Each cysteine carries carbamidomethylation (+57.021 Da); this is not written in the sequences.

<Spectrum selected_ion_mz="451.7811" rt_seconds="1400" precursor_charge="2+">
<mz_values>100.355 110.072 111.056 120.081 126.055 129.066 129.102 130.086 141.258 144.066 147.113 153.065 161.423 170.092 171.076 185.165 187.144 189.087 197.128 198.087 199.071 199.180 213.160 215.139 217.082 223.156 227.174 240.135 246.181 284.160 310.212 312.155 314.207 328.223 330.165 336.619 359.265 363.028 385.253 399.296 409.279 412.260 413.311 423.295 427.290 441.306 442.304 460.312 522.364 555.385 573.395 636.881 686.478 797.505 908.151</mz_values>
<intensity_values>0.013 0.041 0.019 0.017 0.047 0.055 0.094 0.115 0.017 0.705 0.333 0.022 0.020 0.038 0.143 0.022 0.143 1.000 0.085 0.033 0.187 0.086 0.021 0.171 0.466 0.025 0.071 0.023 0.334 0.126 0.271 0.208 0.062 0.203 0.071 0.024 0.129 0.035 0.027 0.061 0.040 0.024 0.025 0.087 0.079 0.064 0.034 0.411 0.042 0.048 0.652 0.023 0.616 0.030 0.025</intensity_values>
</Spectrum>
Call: DTLLTLVK [fair, 65%]; or DTILTVIK [speculative, 30%]
Another sequence also explains some of the peaks.
Matched peaks, taking the likeliest candidate: 147.113 (y1) | 246.181 (y2) | 359.265 (y3) | 460.312 (y4) | 573.395 (y5) | 686.478 (y6) | 217.082 (b2) | 330.165 (b3) | 129.102 (y1-H2O) | 130.086 (y1-NH3) | 442.304 (y4-H2O) | 555.385 (y5-H2O) | 199.071 (b2-H2O) | 312.155 (b3-H2O) | 189.087 (a2) | 185.165 (int LV-CO) | 187.144 (int TL-CO) | 197.128 (int TL-H2O) | 199.180 (int LL-CO) | 213.160 (int LV) | 215.139 (int TL) | 227.174 (int LL) | 310.212 (int TLL-H2O) | 314.207 (int TLV) | 328.223 (int TLL) | 427.290 (int LTLV) | 441.306 (int LLTL)

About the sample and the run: The sample analysed here came from Xenopus laevis. Experimental condition: material: egg extract replicating chromatin; fraction: band 06. Proteins were digested with trypsin. Mass spectrometer used: Orbitrap Fusion Lumos.